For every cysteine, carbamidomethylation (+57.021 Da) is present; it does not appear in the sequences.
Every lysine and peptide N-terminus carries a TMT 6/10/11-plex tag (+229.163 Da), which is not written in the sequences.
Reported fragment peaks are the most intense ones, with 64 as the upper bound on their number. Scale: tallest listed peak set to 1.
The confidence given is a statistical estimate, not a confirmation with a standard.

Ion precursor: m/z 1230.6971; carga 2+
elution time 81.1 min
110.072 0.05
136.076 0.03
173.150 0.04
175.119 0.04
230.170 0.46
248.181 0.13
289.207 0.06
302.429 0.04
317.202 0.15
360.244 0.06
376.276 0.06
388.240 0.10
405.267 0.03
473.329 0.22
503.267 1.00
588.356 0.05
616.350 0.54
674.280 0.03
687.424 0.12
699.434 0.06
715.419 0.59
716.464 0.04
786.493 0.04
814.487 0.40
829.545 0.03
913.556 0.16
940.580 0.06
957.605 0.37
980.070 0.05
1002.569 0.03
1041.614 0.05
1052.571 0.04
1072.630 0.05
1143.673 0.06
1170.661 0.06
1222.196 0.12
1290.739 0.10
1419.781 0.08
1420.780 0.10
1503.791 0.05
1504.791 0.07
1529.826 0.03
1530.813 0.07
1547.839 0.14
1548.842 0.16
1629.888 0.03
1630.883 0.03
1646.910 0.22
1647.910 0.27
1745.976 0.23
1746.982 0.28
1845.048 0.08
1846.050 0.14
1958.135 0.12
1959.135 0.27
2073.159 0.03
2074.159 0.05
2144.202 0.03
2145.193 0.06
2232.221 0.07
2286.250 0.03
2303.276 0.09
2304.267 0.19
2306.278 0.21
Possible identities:
- SADLVVVQEFADQISRPK (prob. 0.99)
Modified residues: only the fixed ones; Formula: C104[13C]8H184N26[15N]2O33; Precursor error: +0.3 ppm; Bond coverage: 16 of 17; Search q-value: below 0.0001; From protein: Large ribosomal subunit protein uL4 (rplD, Q31L08); Residues: 118-135; Taxon: Synechococcus elongatus; Observed mass: 2459.380 Da; Residues whose order the peaks leave open: S15-R16
Peak annotations:
110.072 0.05 "none"
136.076 0.03 "none"
173.150 0.04 "none"
175.119 0.04 "none"
230.170 0.46 "cleaved tag"
248.181 0.13 "none"
289.207 0.06 "a1"
302.429 0.04 "none"
317.202 0.15 "b1"
360.244 0.06 "a2"
376.276 0.06 "y1"
388.240 0.10 "b2"
405.267 0.03 "none"
473.329 0.22 "y2"
503.267 1.00 "b3"
588.356 0.05 "a4"
616.350 0.54 "b4"
674.280 0.03 "none"
687.424 0.12 "a5"
699.434 0.06 "y4-NH3"
715.419 0.59 "b5"
716.464 0.04 "y4"
786.493 0.04 "a6"
814.487 0.40 "b6"
829.545 0.03 "y5"
913.556 0.16 "b7"
940.580 0.06 "y6-NH3"
957.605 0.37 "y6"
980.070 0.05 "none"
1002.569 0.03 "none"
1041.614 0.05 "b8"
1052.571 0.04 "none"
1072.630 0.05 "y7"
1143.673 0.06 "y8"
1170.661 0.06 "b9"
1222.196 0.12 "none"
1290.739 0.10 "y9"
1419.781 0.08 "y10"
1420.780 0.10 "y10 isotope"
1503.791 0.05 "b12"
1504.791 0.07 "b12 isotope"
1529.826 0.03 "y11-H2O"
1530.813 0.07 "y11-NH3"
1547.839 0.14 "y11"
1548.842 0.16 "y11 isotope"
1629.888 0.03 "y12-NH3"
1630.883 0.03 "y12-NH3 isotope"
1646.910 0.22 "y12"
1647.910 0.27 "y12 isotope"
1745.976 0.23 "y13"
1746.982 0.28 "y13 isotope"
1845.048 0.08 "y14"
1846.050 0.14 "y14 isotope"
1958.135 0.12 "y15"
1959.135 0.27 "y15 isotope"
2073.159 0.03 "y16"
2074.159 0.05 "y16 isotope"
2144.202 0.03 "y17"
2145.193 0.06 "y17 isotope"
2232.221 0.07 "none"
2286.250 0.03 "none"
2303.276 0.09 "none"
2304.267 0.19 "none"
2306.278 0.21 "none"

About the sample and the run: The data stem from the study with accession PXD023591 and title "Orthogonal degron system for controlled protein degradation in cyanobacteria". Sample source (organism): Synechococcus elongatus PCC 7942 = FACHB-805. Conditions of this sample: strain: PCC 7942; method: TMT labelling, nanoLC-MS/MS Q Exactive HF-X, HCD DDA; mixed conditions: uninduced, 2 h induced, 4 h induced degron system (3 replicates each). Enzymatic digestion was performed using trypsin.